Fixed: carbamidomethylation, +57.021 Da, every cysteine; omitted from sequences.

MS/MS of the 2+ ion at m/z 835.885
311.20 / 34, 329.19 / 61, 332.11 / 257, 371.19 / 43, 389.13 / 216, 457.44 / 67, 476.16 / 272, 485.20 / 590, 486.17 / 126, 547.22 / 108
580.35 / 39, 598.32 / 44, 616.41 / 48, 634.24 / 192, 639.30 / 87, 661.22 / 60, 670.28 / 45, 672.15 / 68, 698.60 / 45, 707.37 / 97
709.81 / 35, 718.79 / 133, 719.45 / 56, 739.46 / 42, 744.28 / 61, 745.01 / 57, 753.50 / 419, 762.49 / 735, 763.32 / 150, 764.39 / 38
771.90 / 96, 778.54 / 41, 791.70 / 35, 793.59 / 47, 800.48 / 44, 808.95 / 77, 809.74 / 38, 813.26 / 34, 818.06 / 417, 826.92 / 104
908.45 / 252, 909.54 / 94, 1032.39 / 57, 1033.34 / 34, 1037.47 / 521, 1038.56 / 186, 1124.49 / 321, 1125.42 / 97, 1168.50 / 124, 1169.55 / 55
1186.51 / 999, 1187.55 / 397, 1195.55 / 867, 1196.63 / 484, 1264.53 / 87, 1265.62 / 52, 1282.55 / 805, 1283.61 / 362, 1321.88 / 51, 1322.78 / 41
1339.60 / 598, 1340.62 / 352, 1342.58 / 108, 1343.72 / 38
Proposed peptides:
1. AGEARPGPTAESASGPSE (confidence 99%)
Modified residues: none
Elemental formula: C67H107N21O29
Matched intensity: 85%
Bonds covered: 14 of 17
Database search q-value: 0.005
Protein: Sequestosome-1 (SQSTM1, Q13501)
Residues: 213-230
Species: Homo sapiens
Precursor neutral mass: 1669.755 Da
Annotation:
311.20 / 34 (b4-H2O), 329.19 / 61 (b4), 332.11 / 257 (y3), 371.19 / 43 (y4-H2O), 389.13 / 216 (y4), 457.44 / 67 (unassigned), 476.16 / 272 (y5), 485.20 / 590 (b5), 486.17 / 126 (b5 isotope), 547.22 / 108 (y6)
580.35 / 39 (unassigned), 598.32 / 44 (unassigned), 616.41 / 48 (unassigned), 634.24 / 192 (y7), 639.30 / 87 (b7), 661.22 / 60 (unassigned), 670.28 / 45 (b15++), 672.15 / 68 (unassigned), 698.60 / 45 (unassigned), 707.37 / 97 (y15++)
709.81 / 35 (unassigned), 718.79 / 133 (b16++), 719.45 / 56 (b8-NH3), 739.46 / 42 (unassigned), 744.28 / 61 (unassigned), 745.01 / 57 (unassigned), 753.50 / 419 (unassigned), 762.49 / 735 (b17++), 763.32 / 150 (y8), 764.39 / 38 (y8 isotope)
771.90 / 96 (y16++), 778.54 / 41 (unassigned), 791.70 / 35 (unassigned), 793.59 / 47 (unassigned), 800.48 / 44 (y17++), 808.95 / 77 (unassigned), 809.74 / 38 (unassigned), 813.26 / 34 (unassigned), 818.06 / 417 (unassigned), 826.92 / 104 (parent-H2O++)
908.45 / 252 (b10), 909.54 / 94 (b10 isotope), 1032.39 / 57 (y11), 1033.34 / 34 (y11 isotope), 1037.47 / 521 (b11), 1038.56 / 186 (b11 isotope), 1124.49 / 321 (b12), 1125.42 / 97 (b12 isotope), 1168.50 / 124 (y13-H2O), 1169.55 / 55 (y13-H2O isotope)
1186.51 / 999 (y13), 1187.55 / 397 (y13 isotope), 1195.55 / 867 (b13), 1196.63 / 484 (b13 isotope), 1264.53 / 87 (b14-H2O), 1265.62 / 52 (unassigned), 1282.55 / 805 (b14), 1283.61 / 362 (b14 isotope), 1321.88 / 51 (unassigned), 1322.78 / 41 (unassigned)
1339.60 / 598 (b15), 1340.62 / 352 (b15 isotope), 1342.58 / 108 (y14), 1343.72 / 38 (y14 isotope)

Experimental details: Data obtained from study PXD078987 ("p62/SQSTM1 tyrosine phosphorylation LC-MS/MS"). organism=Homo sapiens. Conditions of this sample: strain: HEK293T; material: cells; genotype: Flag-p62 with wild-type Lck overexpression; treatment: pervanadate; time: 24 h transfection, 20 min pervanadate; extract: anti-Flag immunoprecipitate, in-gel tryptic digest. Proteins were digested with trypsin. Instrument: LTQ Orbitrap Elite (fragmentation by CID). Fragment m/z values are accurate only to about 0.5.